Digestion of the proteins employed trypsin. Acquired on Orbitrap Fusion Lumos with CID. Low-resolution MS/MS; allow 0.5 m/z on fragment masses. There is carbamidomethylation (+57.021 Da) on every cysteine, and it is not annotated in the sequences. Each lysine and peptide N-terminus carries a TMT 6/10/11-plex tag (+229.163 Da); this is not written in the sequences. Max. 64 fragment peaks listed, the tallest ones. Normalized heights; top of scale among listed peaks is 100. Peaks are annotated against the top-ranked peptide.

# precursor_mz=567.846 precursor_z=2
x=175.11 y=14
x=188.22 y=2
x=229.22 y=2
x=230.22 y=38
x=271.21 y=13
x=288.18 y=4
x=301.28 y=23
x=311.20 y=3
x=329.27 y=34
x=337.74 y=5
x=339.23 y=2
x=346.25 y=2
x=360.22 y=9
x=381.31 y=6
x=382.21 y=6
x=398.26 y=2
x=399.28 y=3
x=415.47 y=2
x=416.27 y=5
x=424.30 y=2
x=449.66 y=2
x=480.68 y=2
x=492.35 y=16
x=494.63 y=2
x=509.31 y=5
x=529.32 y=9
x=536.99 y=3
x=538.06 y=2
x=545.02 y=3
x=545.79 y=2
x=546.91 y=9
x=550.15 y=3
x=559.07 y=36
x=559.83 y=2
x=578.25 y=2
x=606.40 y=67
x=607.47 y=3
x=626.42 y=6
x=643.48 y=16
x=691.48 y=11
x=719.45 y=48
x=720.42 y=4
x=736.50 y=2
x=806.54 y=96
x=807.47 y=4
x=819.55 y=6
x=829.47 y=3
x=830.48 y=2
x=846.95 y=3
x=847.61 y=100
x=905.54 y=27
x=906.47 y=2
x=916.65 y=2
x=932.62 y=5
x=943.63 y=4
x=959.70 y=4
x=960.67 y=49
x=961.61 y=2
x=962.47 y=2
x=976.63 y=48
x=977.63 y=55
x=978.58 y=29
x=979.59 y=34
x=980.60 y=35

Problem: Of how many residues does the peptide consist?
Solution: Residues: 7.

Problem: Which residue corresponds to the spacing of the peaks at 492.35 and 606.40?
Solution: Gap 114.05: asparagine (N), residue mass 114.04.

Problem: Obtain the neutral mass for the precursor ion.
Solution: 1133.677 Da. Working: subtract the proton mass 1.00728 from the m/z, then multiply by 2.

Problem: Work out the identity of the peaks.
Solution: 175.11: y1, 288.18: y2, 416.27: y3, 529.32: y4, 643.48: y5, 806.54: y6, 329.27: b1, 492.35: b2, 606.40: b3, 719.45: b4, 847.61: b5, 960.67: b6, 271.21: y2-NH3, 398.26: y3-H2O, 399.28: y3-NH3, 626.42: y5-NH3, 829.47: b5-H2O, 943.63: b6-NH3, 301.28: a1, 691.48: a4, 819.55: a5, 932.62: a6, 559.07: p-H2O^2+, 607.47: b3 isotope, 720.42: b4 isotope, 807.47: y6 isotope, 961.61: b6 isotope

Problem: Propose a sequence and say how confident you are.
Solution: VYNIQIR (99%)

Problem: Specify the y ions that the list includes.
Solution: y1, y2, y3, y4, y5 and y6.

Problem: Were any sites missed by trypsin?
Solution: No.